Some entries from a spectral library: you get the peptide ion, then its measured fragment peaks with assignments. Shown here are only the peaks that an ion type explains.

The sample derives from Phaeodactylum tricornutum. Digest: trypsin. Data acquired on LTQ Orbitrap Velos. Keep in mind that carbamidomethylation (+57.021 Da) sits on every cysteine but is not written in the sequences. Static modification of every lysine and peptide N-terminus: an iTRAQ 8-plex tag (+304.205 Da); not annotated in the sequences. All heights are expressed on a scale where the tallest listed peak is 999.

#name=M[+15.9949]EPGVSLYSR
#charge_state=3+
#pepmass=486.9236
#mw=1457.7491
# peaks
102.055 [127] (imm E)
136.076 [142] (imm Y)
155.082 [138] (PG internal)
175.119 [145] (y1)
245.124 [58] (y2-NH3)
262.152 [75] (y2)
305.210 [157] (whole tag)
408.189 [85] (y3-NH3)
425.214 [317] (y3)
439.741 [93] (y8²⁺)
452.245 [406] (b1)
517.290 [150] (b2-CH4SO)
538.298 [192] (y4)
553.294 [109] (a2)
581.286 [483] (b2)
625.330 [999] (y5)
724.399 [186] (y6)
735.360 [263] (b4)
781.419 [418] (y7)
878.472 [389] (y8)
END
Confidence: firm

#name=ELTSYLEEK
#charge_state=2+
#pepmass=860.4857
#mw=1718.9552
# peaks
136.075 [194] (imm Y)
305.208 [334] (whole tag)
434.252 [999] (b1)
451.316 [374] (y1)
519.340 [124] (a2)
547.336 [374] (b2)
580.355 [144] (y2)
648.382 [220] (b3)
709.397 [130] (y3)
717.401 [188] (b4-H2O)
735.415 [267] (b4)
870.486 [190] (a5)
880.470 [170] (b5-H2O)
898.478 [208] (b5)
1011.566 [141] (b6)
END
Confidence: firm

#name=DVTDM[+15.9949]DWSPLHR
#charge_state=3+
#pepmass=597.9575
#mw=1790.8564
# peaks
110.071 [211] (imm H)
159.091 [730] (imm W)
175.119 [407] (y1)
261.661 [196] (y4²⁺)
263.069 [132] (DM[+15.9949] internal)
312.178 [191] (y2)
420.237 [693] (b1)
425.261 [134] (y3)
519.305 [379] (b2)
522.314 [999] (y4)
609.345 [837] (y5)
620.352 [179] (b3)
735.378 [442] (b4)
795.424 [353] (y6)
910.454 [283] (y7)
933.444 [205] (b6-CH4SO)
997.441 [314] (b6)
END
Confidence: firm